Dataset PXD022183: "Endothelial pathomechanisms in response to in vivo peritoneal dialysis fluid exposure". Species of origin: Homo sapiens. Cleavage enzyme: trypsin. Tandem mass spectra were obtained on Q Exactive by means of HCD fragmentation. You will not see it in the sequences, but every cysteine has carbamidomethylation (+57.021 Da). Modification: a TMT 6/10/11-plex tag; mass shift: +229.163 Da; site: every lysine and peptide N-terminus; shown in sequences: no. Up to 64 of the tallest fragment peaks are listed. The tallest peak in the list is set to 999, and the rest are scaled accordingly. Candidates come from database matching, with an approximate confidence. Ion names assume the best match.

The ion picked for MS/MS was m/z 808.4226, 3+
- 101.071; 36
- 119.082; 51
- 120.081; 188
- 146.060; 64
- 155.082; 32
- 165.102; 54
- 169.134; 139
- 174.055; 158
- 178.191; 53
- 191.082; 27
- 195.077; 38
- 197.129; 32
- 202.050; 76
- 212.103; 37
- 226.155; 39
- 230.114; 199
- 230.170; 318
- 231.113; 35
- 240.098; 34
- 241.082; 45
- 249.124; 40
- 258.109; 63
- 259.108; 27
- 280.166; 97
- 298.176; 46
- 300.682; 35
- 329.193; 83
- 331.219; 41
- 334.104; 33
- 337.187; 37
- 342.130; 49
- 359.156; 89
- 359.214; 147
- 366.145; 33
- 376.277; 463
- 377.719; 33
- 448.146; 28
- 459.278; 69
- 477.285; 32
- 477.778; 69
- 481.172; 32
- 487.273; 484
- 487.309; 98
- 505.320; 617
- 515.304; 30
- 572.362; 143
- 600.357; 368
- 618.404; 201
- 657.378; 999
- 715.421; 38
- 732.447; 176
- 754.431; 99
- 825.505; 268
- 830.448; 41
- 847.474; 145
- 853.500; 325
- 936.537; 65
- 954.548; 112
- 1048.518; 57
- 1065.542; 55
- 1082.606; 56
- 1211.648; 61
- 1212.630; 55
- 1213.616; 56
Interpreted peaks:
mz,ion
376.28,y_1
505.32,y_2
618.40,y_3
732.45,y_4
847.47,y_5
1065.54,y_6
359.21,b_1
487.27,b_2
600.36,b_3
657.38,b_4
754.43,b_5
853.50,b_6
954.55,b_7
1082.61,b_8
1211.65,b_9
487.31,y_2-H2O
715.42,y_4-NH3
830.45,y_5-NH3
1048.52,y_6-NH3
936.54,b_7-H2O
331.22,a_1
459.28,a_2
572.36,a_3
825.51,a_6
155.08,internal-GP
169.13,internal-PV-CO
197.13,internal-PV
212.10,internal-TQ-H2O
230.11,internal-TQ
240.10,internal-QE-H2O
258.11,internal-QE
280.17,internal-PVT-H2O
298.18,internal-PVT
334.10,internal-W[Dioxidation]D
359.16,internal-TQE
366.15,internal-FW[Dioxidation]
448.15,internal-W[Dioxidation]DN
481.17,internal-FW[Dioxidation]D
101.07,Q immonium
120.08,F immonium
230.17,intact tag
Call: EQLGPVTQEFW[Dioxidation]DNLEK (0.90)
Molecular formula: C103[13C]8H169N23[15N]2O35; Theoretical neutral mass: 2422.2422 Da; Precursor mass error: +1.6 ppm; Intensity explained: 85%; Backbone bonds with an ion: 15 of 15; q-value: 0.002; Observed mass: 2422.246 Da